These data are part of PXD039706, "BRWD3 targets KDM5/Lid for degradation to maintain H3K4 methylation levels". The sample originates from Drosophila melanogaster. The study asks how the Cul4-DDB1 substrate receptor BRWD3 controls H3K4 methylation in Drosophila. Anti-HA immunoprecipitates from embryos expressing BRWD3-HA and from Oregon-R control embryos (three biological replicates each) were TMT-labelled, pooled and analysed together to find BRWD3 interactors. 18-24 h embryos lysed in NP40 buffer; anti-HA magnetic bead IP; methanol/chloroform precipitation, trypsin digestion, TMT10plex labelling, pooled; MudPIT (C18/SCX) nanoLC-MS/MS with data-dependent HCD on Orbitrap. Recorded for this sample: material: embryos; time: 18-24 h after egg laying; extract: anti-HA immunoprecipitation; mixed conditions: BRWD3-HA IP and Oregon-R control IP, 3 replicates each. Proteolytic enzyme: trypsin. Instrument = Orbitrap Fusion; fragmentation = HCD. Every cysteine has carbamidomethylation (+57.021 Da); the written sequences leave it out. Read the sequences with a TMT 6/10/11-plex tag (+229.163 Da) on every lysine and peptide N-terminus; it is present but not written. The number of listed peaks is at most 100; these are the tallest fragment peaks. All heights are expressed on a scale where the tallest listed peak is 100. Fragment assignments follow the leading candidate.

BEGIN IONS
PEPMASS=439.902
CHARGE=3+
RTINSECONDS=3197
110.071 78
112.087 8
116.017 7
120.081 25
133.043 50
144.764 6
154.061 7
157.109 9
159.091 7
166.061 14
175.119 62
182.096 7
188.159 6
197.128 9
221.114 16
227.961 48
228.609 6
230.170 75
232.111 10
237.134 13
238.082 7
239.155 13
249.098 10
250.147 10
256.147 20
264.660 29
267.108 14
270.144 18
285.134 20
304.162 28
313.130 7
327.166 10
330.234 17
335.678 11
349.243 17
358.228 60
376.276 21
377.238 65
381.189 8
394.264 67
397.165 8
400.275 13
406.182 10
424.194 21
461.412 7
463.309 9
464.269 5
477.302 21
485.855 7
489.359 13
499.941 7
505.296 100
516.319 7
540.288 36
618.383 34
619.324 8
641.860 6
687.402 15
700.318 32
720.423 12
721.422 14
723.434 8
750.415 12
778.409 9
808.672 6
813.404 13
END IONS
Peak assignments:
y1+	175.12
y2+	304.16
y3++	221.11
y4+	540.29
y5+	700.32
y6+	813.40
b1+	377.24
b2+	505.30
b3+	618.38
b4+	778.41
y1-H2O+	157.11
y3-NH3+	424.19
a1+	349.24
a2+	477.30
a4+	750.42
int VH	237.13
int HE-H2O	249.10
int HE	267.11
int CVH	397.17
immonium H	110.07
immonium R-NH3	112.09
immonium F	120.08
immonium C(cam)	133.04
whole tag	230.17
Peptide: FQLCVHER
Probability: 99%
Other possibilities: none close
Mods: only the fixed ones; Formula: C55[13C]4H93N16[15N]O15S; Monoisotopic mass: 1316.6862 Da; Matched intensity: 56%; Bond coverage: 7 of 7; From protein: Protein toll (Tl, P08953); Residues: 888-895; Precursor neutral mass: 1316.684 Da; Stretches of unproven order: none